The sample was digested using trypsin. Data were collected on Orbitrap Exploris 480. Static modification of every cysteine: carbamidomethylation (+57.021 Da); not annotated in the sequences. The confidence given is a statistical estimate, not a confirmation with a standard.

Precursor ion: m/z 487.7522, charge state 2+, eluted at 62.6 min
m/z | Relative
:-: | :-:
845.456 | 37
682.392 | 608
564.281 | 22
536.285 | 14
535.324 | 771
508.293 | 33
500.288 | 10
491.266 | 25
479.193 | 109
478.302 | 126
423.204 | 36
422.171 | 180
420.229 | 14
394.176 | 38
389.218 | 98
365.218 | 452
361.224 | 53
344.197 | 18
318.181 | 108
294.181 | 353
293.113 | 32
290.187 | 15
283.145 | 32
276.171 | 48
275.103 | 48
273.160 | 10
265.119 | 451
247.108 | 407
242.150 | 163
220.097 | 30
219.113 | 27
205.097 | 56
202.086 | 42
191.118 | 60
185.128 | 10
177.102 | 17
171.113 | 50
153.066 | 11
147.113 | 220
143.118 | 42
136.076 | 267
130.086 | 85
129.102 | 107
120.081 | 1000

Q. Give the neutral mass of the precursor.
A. (m/z − 1.00728) × 2 = 973.490 Da.

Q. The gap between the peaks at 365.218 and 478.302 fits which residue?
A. A residue mass of 113.084, that of leucine or isoleucine (L/I), matches the observed gap of 113.084.

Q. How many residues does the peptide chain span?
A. 8 residues in total.

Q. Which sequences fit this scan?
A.
1) EYFGIAFK (secure, 99%)

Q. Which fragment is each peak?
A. {"120.081": "Imm-F", "535.324": "y5", "682.392": "y6", "365.218": "y3", "265.119": "a2", "294.181": "y2", "136.076": "Imm-Y", "147.113": "y1", "422.171": "b3-H2O", "242.150": "internal-GIA", "478.302": "y4", "479.193": "b4-H2O", "318.181": "internal-FGI", "129.102": "y1-H2O", "389.218": "internal-FGIA", "130.086": "y1-NH3", "191.118": "internal-AF-CO", "205.097": "internal-FG", "171.113": "internal-GI", "275.103": "b2-H2O", "276.171": "y2-H2O", "143.118": "internal-GI-CO", "845.456": "y7", "293.113": "b2", "219.113": "internal-AF", "177.102": "internal-FG-CO", "185.128": "internal-IA"}